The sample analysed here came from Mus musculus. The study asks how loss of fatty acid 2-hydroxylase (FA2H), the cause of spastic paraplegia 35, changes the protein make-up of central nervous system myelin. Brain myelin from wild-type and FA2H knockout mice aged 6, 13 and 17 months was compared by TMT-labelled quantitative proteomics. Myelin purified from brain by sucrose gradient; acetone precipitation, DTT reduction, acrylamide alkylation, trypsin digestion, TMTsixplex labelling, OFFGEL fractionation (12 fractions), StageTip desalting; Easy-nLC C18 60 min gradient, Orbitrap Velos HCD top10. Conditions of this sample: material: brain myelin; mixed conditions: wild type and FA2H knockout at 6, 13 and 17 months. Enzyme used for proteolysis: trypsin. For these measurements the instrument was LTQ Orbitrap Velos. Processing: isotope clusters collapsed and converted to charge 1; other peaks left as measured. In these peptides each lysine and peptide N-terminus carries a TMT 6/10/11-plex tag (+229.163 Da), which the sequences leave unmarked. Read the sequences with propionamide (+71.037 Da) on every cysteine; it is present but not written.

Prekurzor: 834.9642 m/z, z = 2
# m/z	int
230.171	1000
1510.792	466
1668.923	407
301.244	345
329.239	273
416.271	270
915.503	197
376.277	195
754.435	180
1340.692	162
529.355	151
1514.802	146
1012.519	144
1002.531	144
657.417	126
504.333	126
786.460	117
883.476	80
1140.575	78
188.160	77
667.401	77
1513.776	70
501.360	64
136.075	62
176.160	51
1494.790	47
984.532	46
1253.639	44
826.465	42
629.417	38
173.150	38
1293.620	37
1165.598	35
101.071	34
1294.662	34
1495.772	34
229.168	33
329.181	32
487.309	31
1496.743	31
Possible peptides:
1) VSLQEESYQK | firm
Mods: only the fixed ones; Chemical formula: C68[13C]8H123N15[15N]2O24; Explained intensity: 80%; Bonds covered: 9 of 9; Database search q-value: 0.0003; Precursor neutral mass: 1667.914 Da
Interpreted peaks: [(101.071, "imm Q"), (136.075, "imm Y"), (230.171, "cleaved tag"), (301.244, "a1"), (329.181, "int SLQ"), (329.239, "b1"), (376.277, "y1"), (416.271, "b2"), (487.309, "y2-17"), (501.360, "a3"), (504.333, "y2"), (529.355, "b3"), (629.417, "a4"), (657.417, "b4"), (667.401, "y3"), (754.435, "y4"), (786.460, "b5"), (826.465, "precursor-17^2"), (883.476, "y5"), (915.503, "b6"), (984.532, "b7-18"), (1002.531, "b7"), (1012.519, "y6"), (1140.575, "y7"), (1165.598, "b8"), (1340.692, "y9"), (1668.923, "precursor")]